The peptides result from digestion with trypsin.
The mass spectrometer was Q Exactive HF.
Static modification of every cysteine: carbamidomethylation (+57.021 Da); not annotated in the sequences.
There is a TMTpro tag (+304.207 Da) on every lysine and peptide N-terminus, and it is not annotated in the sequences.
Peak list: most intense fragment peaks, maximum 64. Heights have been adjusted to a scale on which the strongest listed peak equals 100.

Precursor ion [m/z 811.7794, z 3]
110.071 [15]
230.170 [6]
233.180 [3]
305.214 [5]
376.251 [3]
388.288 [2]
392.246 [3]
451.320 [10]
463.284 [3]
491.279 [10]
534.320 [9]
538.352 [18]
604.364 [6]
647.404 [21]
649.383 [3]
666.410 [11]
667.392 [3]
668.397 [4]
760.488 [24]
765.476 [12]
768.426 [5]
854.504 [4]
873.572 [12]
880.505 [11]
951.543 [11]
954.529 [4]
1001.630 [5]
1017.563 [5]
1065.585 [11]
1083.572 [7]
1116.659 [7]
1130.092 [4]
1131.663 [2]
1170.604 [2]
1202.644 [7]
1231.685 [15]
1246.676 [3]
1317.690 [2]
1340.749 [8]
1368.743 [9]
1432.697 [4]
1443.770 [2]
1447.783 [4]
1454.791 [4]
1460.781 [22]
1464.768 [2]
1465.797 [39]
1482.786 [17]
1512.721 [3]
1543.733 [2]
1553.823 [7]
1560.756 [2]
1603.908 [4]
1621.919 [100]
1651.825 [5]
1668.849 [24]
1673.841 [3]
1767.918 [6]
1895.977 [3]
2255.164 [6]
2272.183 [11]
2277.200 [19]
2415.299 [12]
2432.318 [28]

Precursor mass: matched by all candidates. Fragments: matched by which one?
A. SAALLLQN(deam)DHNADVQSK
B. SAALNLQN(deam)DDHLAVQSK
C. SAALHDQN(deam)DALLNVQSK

A
Looking at matched b and y ions, we get 26 for A, 11 for B and 11 for C.

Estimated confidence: 99%
Peak annotations: imm. H (110.07), whole tag (305.21), b1 (392.25), y1 (451.32), b2 (463.28), b3 (534.32), y2 (538.35), b4 (647.40), y3-NH3 (649.38), y3 (666.41), b5 (760.49), y4 (765.48), b6 (873.57), y5 (880.51), y6 (951.54), b7 (1001.63), y7 (1065.59), b8 (1116.66), y8 (1202.64), b9 (1231.69), a10 (1340.75), b10 (1368.74), y10 (1432.70), a11 (1454.79), b11-H2O (1464.77), b11 (1482.79), y11-NH3 (1543.73), b12 (1553.82), y11 (1560.76), b13-NH3 (1651.83), b13 (1668.85), y12 (1673.84), b14 (1767.92), b15 (1895.98)